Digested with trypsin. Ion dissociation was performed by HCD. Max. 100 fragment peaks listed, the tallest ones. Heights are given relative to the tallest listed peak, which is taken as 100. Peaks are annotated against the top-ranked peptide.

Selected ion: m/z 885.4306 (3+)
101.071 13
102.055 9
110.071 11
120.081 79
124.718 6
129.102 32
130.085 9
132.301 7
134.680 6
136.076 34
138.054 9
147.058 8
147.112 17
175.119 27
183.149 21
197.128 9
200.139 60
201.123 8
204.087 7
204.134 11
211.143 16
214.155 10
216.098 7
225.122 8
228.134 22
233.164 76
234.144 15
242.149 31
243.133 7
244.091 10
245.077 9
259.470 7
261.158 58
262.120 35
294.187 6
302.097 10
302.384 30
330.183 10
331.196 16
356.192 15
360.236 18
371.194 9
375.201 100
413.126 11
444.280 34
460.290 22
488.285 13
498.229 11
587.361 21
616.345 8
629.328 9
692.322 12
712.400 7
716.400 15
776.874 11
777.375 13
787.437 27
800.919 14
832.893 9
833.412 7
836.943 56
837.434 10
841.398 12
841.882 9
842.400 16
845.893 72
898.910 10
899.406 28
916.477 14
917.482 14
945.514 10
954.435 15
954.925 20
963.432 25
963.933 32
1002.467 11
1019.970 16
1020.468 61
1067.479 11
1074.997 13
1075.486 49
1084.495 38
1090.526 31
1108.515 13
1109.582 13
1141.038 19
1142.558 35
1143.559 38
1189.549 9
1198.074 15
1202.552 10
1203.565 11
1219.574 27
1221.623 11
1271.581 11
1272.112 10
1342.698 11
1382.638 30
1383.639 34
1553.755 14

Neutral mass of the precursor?
Neutral mass = 3 × (m/z − 1.00728) = 2653.270 Da.

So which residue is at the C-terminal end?
Lysine (K).

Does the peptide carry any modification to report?
Yes. The peptide carries the following: propionamide on C14.

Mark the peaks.
imm. Q (101.071), imm. E (102.055), imm. F (120.081), y1-H2O (129.102), y1-NH3 (130.085), imm. Y (136.076), y1 (147.112), internal-NI-CO (200.139), y2 (204.134), internal-IQ-CO (214.155), internal-EN-CO (216.098), internal-LE-H2O (225.122), internal-NI (228.134), a2 (233.164), internal-IQ (242.149), internal-LE (243.133), internal-EN (244.091), internal-ED (245.077), b2 (261.158), internal-FN (262.120), y5^2 (294.187), internal-DEG (302.097), internal-NIQ (356.192), y3 (360.236), internal-QLE (371.194), b3 (375.201), a4 (460.290), b4 (488.285), y5 (587.361), b5 (616.345), b6-NH3 (712.400), y6 (716.400), y13^2 (776.874), y13^2 iso1 (777.375), y7 (787.437), y14-NH3^2 (832.893), y14^2 (841.398), y15^2 (898.910), y8 (916.477), y8 iso1 (917.482), y16-H2O^2 (954.435), y16-NH3^2 (954.925), y16^2 (963.432), y16^2 iso1 (963.933), y17^2 (1019.970), y18-H2O^2 (1074.997), y18-NH3^2 (1075.486), y9 (1090.526), y10-NH3 (1202.552), y10-NH3 iso1 (1203.565), y10 (1219.574), y11 (1382.638), y11 iso1 (1383.639)

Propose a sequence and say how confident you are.
IFNIQLEDEGLYEC[Propionamide]EAENIRGK
Posterior probability: 90%
Other candidates: n/a

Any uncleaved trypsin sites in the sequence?
1; cleavage was missed after R20.

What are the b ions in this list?
b2, b3, b4 and b5.

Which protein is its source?
Contactin-1 (Cntn1, P12960, Mus musculus), residues 297 to 318; it is shared, with other genes numbering 1.